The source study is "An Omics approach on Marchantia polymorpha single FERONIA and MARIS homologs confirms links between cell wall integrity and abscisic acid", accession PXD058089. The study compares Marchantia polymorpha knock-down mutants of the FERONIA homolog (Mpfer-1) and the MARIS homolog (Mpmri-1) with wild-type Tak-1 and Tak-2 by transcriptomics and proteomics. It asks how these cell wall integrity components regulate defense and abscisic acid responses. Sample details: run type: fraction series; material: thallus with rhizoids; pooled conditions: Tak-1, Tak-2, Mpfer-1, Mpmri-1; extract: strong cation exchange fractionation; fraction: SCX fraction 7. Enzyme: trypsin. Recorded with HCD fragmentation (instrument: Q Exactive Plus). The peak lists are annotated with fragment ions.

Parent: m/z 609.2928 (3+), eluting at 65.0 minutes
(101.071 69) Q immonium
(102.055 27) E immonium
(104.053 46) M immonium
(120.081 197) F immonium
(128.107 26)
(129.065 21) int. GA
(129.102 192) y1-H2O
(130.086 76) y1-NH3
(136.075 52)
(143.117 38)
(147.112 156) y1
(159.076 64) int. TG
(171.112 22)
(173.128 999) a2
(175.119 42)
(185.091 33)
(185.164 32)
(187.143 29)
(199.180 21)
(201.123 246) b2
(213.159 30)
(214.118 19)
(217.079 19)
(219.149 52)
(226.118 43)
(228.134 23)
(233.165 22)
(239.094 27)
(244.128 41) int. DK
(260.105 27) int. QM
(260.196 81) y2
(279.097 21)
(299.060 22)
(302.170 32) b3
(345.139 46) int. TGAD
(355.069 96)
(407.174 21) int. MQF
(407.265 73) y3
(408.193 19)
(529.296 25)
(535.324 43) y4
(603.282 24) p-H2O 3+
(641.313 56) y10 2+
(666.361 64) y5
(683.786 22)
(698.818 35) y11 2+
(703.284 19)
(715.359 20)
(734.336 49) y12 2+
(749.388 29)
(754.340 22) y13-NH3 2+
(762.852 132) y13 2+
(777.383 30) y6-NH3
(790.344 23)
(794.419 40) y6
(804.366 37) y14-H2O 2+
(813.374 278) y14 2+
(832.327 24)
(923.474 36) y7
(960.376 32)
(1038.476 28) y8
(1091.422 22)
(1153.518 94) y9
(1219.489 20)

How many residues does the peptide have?
16 residues long.

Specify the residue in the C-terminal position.
Lysine (K).

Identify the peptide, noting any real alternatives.
SLTGADKDDEQMQFLK 99%

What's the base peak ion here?
Peak at m/z 173.128, assigned a2: the first 2 residues (SL), charge 1+, minus CO.

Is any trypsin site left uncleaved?
The chain stayed uncut after K7, which makes 1.

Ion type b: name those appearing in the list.
b2 and b3.